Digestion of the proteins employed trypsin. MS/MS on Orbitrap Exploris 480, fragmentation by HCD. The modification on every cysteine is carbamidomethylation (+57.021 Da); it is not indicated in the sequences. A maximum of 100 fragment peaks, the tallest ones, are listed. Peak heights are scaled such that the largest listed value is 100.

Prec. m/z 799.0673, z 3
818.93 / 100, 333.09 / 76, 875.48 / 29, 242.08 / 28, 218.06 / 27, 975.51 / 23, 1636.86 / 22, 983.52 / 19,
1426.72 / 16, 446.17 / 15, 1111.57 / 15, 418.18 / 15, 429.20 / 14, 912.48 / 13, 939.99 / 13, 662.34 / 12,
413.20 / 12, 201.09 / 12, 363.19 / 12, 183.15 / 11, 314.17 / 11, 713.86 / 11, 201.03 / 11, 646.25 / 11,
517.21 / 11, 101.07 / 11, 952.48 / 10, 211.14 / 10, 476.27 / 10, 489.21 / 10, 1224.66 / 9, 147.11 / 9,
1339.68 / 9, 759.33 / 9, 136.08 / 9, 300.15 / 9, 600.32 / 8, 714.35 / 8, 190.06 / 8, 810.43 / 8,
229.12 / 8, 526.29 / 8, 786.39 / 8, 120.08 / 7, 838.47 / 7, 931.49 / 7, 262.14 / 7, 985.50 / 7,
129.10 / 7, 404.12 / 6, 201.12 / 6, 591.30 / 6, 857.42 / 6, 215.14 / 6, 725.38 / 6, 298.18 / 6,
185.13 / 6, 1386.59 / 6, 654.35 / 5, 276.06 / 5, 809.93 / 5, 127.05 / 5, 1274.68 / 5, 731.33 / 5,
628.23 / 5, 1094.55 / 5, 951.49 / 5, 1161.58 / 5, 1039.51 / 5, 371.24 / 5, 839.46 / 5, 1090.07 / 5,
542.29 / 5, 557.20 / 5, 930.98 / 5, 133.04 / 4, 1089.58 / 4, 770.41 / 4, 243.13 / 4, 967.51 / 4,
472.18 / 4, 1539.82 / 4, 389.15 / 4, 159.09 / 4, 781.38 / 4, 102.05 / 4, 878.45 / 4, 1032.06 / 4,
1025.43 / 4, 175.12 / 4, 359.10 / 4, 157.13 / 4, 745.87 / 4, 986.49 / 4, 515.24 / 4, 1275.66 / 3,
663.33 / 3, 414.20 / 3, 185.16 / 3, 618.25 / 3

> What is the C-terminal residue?
Lysine, K.

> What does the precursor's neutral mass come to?
2394.180 Da, obtained as 3 × (m/z − 1.00728).

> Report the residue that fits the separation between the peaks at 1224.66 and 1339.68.
Difference 115.02, in line with aspartate (D) (residue mass 115.03).

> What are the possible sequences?
GCDLAELPLSDLQAIHADITDK [0.99]

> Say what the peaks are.
147.11 y1
262.14 y2
363.19 y3
476.27 y4
591.30 y5
662.34 y6
912.48 y8
983.52 y9
1111.57 y10
1224.66 y11
1339.68 y12
1426.72 y13
713.86 y13(2+)
1539.82 y14
770.41 y14(2+)
1636.86 y15
818.93 y15(2+)
875.48 y16(2+)
939.99 y17(2+)
975.51 y18(2+)
1032.06 y19(2+)
1089.58 y20(2+)
218.06 b2
333.09 b3
446.17 b4
517.21 b5
646.25 b6
759.33 b7
129.10 y1-H2O
781.38 y7-H2O
1094.55 y10-NH3
809.93 y15-H2O(2+)
810.43 y15-NH3(2+)
930.98 y17-H2O(2+)
931.49 y17-NH3(2+)
190.06 a2
418.18 a4
489.21 a5
157.13 int(LA-CO)
183.15 int(LP-CO)
185.13 int(LA)
201.09 int(AE)
201.12 int(LS)
211.14 int(LP)
215.14 int(IT)
229.12 int(DL)
243.13 int(EL)
276.06 int(CD)
298.18 int(PLS)
300.15 int(DLA)
314.17 int(LAE)
389.15 int(CDL)
413.20 int(PLSD)
429.20 int(DLAE)
526.29 int(PLSDL)
654.35 int(PLSDLQ)
101.07 Q immonium
102.05 E immonium
133.04 C(cam) immonium

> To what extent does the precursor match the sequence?
Calculation gives m/z 799.0652, hence an error of +2.7 ppm.

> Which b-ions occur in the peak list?
b2, b3, b4, b5, b6 and b7.

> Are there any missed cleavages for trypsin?
It has none.

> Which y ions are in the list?
y1, y2, y3, y4, y5, y6, y8, y9, y10, y11, y12, y13, y14, y15, y16, y17, y18, y19 and y20.